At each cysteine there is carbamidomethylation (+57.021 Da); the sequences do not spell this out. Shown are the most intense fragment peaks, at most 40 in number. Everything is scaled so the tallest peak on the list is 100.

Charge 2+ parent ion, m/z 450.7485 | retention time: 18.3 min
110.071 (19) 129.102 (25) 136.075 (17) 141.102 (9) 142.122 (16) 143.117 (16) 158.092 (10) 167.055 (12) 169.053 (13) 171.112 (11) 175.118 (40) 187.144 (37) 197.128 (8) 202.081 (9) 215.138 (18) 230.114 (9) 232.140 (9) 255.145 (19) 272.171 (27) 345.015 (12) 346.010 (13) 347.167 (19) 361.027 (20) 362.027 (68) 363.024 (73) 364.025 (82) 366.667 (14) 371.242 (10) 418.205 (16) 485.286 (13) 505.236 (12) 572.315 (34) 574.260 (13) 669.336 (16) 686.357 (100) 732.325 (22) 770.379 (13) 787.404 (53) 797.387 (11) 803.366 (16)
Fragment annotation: y1 = 175.12 | y2 = 272.17 | y3 = 371.24 | y4 = 485.29 | y5 = 572.32 | y6 = 686.36 | y7 = 787.40 | b2 = 215.14 | y1-NH3 = 158.09 | y2-NH3 = 255.15 | y6-NH3 = 669.34 | y7-NH3 = 770.38 | b2-H2O = 197.13 | a2 = 187.14 | internal-NS = 202.08
Best candidate: LTNSNVPR
Reliability: very strong
Modified residues: none; Formula: C37H65N13O13; Precursor mass error: -0.0 ppm; Explained intensity: 43%; Backbone bonds with an ion: 7 of 7; Precursor neutral mass: 899.482 Da

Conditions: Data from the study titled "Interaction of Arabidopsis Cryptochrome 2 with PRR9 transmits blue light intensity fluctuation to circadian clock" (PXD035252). Species: Arabidopsis thaliana. The proteins were cleaved with trypsin. Acquisition: HCD on Orbitrap Fusion Lumos.